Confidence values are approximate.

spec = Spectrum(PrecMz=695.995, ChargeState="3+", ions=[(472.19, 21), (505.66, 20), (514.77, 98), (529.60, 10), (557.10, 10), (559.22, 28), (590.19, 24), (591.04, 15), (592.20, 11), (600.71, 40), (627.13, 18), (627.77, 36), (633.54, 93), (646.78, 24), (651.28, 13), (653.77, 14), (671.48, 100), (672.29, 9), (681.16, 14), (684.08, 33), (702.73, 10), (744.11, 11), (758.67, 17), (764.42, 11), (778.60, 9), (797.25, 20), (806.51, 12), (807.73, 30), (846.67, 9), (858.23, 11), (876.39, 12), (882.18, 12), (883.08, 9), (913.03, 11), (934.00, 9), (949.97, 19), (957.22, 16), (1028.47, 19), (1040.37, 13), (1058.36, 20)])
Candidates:
- [TMT6plex]-ALS[Phospho]TDC[Carbamidomethyl]TPSGDLSPLSR (prob. 60%)
- [TMT6plex]-ALST[Phospho]DC[Carbamidomethyl]TPSGDLSPLSR (prob. 25%)
The fragments leave the site open.
Protein: Arf-GAP with GTPase, ANK repeat and PH domain-containing protein 2 (AGAP2, Q99490)
Residues: 806-822
Matched peaks, assuming the first: 472.19 (y(4)); 514.77 (y(10)^2); 559.22 (y(5)); 672.29 (y(6)); 702.73 (y(13)^2); 764.42 (b(12)^2); 797.25 (b(5)); 913.03 (b(15)^2); 957.22 (b(6)); 1028.47 (y(10)); 1040.37 (b(7)-18); 1058.36 (b(7))

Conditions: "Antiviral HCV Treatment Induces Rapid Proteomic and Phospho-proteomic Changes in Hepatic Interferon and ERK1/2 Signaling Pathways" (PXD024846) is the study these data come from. In terms of species, the sample is from Homo sapiens. Sample conditions: material: liver biopsy; clinical group: chronic hepatitis C virus infection; treatment: before and after direct-acting antiviral therapy mixed in TMT plex. Recorded on Orbitrap Fusion. The fragment scans are low resolution (about ±0.5 m/z).